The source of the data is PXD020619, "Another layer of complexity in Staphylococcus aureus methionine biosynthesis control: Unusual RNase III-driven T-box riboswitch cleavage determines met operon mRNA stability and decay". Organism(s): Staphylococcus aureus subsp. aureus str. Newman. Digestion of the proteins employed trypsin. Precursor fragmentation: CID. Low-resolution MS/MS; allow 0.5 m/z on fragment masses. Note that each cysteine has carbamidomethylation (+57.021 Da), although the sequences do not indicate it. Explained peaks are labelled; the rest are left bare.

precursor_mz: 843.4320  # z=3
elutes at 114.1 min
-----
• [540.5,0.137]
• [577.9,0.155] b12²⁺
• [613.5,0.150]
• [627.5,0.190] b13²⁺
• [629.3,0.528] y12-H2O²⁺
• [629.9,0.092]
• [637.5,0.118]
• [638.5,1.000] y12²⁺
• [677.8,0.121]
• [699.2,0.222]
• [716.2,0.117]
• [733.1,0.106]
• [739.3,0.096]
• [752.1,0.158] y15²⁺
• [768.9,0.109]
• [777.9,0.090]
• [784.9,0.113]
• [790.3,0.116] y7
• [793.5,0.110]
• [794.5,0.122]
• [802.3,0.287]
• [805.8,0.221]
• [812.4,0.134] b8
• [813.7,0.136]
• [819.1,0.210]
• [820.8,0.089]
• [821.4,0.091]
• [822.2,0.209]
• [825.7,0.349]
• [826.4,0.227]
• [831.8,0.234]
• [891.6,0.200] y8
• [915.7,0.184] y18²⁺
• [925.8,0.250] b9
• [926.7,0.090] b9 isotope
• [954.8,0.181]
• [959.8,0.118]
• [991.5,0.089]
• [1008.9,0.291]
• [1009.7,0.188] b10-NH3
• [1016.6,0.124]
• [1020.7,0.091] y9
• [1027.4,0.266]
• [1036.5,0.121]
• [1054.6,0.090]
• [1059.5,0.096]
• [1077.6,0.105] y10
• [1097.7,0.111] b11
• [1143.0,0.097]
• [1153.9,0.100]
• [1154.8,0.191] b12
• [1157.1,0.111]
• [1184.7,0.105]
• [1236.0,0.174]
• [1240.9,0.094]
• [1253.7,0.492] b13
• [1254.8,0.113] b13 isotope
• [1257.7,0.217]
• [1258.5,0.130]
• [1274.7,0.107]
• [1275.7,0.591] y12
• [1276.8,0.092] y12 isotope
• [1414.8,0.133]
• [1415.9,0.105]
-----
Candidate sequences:
* VSNGDLIIITAGVPTGETGTTNMMK(+8.01) - 0.99
PTMs: a heavy SILAC label on K25
Molecular formula: C100[13C]6H182N26[15N]2O38S2
Theoretical neutral mass: 2527.2753 Da
Precursor error: -0.5 ppm
Matched intensity: 43%
Cleavages seen: 11 of 24
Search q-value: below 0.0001
Residues the ladder does not order: V1-I7, P14-T15, G19-K25